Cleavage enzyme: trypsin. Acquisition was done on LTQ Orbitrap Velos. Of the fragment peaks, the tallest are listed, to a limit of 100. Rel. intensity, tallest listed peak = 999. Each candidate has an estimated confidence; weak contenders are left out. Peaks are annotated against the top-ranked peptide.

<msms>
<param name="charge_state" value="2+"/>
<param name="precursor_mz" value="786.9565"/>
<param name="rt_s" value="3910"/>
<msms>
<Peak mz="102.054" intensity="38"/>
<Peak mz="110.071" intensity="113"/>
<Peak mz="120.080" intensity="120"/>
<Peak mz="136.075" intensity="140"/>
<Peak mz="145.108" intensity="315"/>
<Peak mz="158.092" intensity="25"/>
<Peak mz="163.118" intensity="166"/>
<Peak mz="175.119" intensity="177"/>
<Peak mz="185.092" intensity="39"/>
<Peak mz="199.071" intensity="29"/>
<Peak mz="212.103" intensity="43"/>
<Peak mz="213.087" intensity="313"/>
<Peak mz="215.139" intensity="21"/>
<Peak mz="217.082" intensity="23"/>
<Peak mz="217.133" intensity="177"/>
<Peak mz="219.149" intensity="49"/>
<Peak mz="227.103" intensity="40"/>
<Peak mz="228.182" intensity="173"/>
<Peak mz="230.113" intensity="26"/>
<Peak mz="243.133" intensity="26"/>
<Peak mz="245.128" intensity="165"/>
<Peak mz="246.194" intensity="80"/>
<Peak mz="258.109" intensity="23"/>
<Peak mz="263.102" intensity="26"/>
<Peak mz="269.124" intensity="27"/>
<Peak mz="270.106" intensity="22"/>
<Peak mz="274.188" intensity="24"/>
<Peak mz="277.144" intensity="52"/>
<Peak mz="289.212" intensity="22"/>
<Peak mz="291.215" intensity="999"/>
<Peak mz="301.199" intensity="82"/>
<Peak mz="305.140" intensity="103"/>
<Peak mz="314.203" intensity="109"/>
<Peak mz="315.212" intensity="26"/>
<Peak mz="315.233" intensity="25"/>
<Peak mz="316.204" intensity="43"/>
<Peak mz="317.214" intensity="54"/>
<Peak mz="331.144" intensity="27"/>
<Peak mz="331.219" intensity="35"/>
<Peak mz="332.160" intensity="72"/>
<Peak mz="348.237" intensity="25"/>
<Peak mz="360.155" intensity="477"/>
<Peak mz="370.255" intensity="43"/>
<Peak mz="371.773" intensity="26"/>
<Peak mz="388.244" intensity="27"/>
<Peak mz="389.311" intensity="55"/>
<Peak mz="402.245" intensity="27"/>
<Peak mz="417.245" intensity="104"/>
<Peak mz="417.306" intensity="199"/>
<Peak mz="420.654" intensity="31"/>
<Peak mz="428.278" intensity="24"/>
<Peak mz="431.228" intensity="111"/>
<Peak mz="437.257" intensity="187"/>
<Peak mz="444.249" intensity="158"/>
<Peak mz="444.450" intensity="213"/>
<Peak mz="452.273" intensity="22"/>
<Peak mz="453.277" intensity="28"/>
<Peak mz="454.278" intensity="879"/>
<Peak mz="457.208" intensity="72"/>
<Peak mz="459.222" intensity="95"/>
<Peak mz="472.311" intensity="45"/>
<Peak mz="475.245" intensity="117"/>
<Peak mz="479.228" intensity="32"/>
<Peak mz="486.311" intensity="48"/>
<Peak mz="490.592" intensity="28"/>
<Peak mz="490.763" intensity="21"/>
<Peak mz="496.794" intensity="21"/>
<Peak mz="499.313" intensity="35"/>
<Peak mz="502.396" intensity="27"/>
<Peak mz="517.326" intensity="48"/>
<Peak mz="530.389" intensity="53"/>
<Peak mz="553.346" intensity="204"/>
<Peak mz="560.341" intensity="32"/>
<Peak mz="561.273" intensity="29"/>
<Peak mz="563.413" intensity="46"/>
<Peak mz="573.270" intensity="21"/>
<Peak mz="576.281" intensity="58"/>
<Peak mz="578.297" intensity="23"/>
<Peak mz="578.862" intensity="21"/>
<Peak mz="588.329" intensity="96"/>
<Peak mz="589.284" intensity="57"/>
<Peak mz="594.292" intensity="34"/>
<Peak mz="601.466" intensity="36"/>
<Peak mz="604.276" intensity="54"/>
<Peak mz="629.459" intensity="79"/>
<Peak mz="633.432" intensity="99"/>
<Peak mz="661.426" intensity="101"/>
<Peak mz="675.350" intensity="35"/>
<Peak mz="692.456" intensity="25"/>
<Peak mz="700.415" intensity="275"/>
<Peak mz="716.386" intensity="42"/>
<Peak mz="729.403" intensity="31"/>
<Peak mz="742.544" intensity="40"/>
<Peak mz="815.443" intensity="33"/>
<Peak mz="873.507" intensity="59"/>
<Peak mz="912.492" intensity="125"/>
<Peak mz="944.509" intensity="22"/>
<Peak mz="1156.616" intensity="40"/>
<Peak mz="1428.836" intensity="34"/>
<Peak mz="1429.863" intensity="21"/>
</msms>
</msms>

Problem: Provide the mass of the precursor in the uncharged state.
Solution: Take the m/z, subtract 1.00728, multiply what remains by 2, and you get 1571.898 Da.

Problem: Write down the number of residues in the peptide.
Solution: Length: 9 residues.

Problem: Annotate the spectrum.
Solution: 291.215: y1 | 454.278: y2 | 360.155: int FPD | 145.108: tag ion | 700.415: y4 | 553.346: y3 | 417.306: b1 | 437.257: b5 2+ | 136.075: imm(Y) | 912.492: y6 | 120.080: imm(F) | 661.426: b3 | 633.432: a3 | 459.222: int PDFV | 457.208: int PFPD | 873.507: b5 | 389.311: a1 | 604.276: int PFPDF | 1156.616: y8 | 815.443: y5 | 274.188: y1-NH3

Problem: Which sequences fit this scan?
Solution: [iTRAQ4plex]-K[iTRAQ4plex]PFPDFVYK[iTRAQ4plex]
Est. probability: 99%

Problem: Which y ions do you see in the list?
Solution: y1, y2, y3, y4, y5, y6 and y8.

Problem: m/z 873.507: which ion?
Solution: m/z 873.507 is due to b5, that is, the first 5 residues (KPFPD), charge 1+.

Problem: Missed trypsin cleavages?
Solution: Zero missed sites.

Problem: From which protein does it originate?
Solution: Dihydropyrimidinase-related protein 2 (DPYSL2, Q16555), residues 472 to 480.